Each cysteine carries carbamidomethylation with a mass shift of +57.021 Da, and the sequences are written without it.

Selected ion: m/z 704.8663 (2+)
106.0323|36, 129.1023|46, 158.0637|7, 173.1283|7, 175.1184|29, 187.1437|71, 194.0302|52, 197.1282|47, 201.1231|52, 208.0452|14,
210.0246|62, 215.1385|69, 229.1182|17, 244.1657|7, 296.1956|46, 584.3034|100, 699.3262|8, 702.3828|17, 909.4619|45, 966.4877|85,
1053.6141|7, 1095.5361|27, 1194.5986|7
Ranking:
- ITVEGPLDPENPK: confident
Chemical formula: C62H101N15O22
Calculated mass: 1407.7246 Da
Error: -4.6 ppm
Intensity explained: 74%
Cleavages seen: 7 of 12
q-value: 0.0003
Protein match: GTP cyclohydrolase 1 type 2 homolog (ybgI, Q88NB0)
Protein positions: 120-132
Organism: Pseudomonas putida
What each peak is: 244.1657 (y2), 584.3034 (y5), 699.3262 (y6), 909.4619 (y8), 966.4877 (y9), 1095.5361 (y10), 1194.5986 (y11), 215.1385 (b2), 129.1023 (y1-H2O), 197.1282 (b2-H2O), 296.1956 (b3-H2O), 187.1437 (a2), 173.1283 (internal TV-CO), 201.1231 (internal TV), 229.1182 (internal VE)

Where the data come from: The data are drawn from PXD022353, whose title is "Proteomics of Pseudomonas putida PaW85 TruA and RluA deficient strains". The sample was sourced from Pseudomonas putida KT2440. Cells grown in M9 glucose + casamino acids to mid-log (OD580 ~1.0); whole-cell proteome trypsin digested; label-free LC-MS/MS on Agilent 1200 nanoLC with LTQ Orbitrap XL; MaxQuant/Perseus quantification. Experimental condition: strain: PaW85 (KT2440 isogenic); material: whole cells; genotype: truA deletion; medium: M9 glucose + casamino acids; time: mid-log phase. Protein cleavage by trypsin. Instrument: LTQ Orbitrap XL.